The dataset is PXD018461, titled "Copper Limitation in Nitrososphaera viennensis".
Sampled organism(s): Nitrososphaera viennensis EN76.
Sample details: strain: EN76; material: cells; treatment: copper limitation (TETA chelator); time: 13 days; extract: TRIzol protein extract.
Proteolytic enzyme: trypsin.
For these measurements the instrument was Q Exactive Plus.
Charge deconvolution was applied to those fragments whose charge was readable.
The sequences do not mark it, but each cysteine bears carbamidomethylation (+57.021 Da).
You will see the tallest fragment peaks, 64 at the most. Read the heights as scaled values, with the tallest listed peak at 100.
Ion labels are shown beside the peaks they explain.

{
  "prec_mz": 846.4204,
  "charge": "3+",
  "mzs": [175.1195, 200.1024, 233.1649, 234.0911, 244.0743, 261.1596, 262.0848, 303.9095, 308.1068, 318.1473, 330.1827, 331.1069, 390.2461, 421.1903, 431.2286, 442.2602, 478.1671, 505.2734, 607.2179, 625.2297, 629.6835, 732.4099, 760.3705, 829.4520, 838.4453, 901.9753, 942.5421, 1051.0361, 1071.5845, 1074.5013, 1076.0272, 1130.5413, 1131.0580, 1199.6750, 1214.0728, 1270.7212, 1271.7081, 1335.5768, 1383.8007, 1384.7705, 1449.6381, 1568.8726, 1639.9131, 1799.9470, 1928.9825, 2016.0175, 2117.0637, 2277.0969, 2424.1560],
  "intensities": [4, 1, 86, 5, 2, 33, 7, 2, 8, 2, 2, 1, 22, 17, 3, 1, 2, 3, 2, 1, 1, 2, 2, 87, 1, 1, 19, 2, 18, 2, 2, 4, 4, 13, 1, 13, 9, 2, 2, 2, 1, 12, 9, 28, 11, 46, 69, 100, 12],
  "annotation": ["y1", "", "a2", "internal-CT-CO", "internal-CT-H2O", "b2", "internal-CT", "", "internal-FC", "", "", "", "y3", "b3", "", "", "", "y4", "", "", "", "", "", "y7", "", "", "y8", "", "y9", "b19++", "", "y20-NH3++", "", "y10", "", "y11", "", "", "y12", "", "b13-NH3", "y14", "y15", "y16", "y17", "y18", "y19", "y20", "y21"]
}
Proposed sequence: IFCTSECAGQIAKELPQVDKSR
Confidence: near certain, 99%
Modifications: only the fixed ones
Precursor error: -0.8 ppm
Intensity explained: 93%
Bond coverage: 17 of 21
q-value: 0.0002
Source protein: Putative beta-lactamase domain protein (NVIE_022830, A0A060HIZ0)
Taxon: Nitrososphaera viennensis
Precursor neutral mass: 2536.239 Da
Residues the ladder does not order: G9-Q10, P16-V18, K20-S21